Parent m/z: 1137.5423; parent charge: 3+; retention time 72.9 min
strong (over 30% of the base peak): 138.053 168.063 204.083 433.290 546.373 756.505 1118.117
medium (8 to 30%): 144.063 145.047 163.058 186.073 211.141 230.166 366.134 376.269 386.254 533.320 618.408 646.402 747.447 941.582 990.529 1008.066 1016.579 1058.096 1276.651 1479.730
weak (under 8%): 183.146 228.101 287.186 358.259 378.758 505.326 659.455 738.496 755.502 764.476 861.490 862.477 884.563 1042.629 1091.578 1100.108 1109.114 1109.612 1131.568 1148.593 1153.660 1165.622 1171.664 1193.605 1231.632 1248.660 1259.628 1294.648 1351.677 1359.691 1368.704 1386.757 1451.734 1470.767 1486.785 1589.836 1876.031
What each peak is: {"376.269": "y(1)+", "433.290": "y(2)+", "546.373": "y(3)+", "659.455": "y(4)+", "756.505": "y(5)+", "378.758": "y(5)++", "884.563": "y(6)+", "941.582": "y(7)+", "1042.629": "y(8)+", "1386.757": "y(11)+", "287.186": "b(1)+", "386.254": "b(2)+", "533.320": "b(3)+", "646.402": "b(4)+", "747.447": "b(5)+", "861.490": "b(6)+", "990.529": "b(7)+", "1091.578": "b(8)+", "1148.593": "b(9)+", "1276.651": "b(10)+", "1486.785": "b(12)+", "1153.660": "y(9)-H2O+", "1131.568": "b(9)-NH3+", "1259.628": "b(10)-NH3+", "358.259": "a(2)+", "505.326": "a(3)+", "618.408": "a(4)+", "1248.660": "a(10)+", "138.053": "oxonium HexNAc fragment", "144.063": "oxonium HexNAc fragment", "168.063": "oxonium HexNAc-2H2O", "186.073": "oxonium HexNAc-H2O", "204.083": "oxonium HexNAc", "366.134": "oxonium HexHexNAc", "1016.579": "Y0++", "1118.117": "Y1++", "183.146": "int. PL-CO", "211.141": "int. PL", "230.166": "whole tag"}
Peptide call: [+229.1629]-GVFITNETGQPLIGK[+229.1629] carrying about 1378 Da of N-glycan of unsettled composition (0.90)

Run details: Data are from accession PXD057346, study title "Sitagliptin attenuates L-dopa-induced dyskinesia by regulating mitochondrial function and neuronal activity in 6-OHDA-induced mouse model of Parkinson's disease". The biological material was derived from Mus musculus. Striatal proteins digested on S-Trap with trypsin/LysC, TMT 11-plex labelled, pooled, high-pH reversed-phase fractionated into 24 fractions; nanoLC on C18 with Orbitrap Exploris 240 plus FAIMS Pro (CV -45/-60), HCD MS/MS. Experimental condition: run type: fraction series; material: striatum; mixed conditions: vehicle + L-dopa and sitagliptin + L-dopa; fraction: fraction 11. The enzyme used for digestion was trypsin. These are HCD spectra acquired on Orbitrap Exploris 240.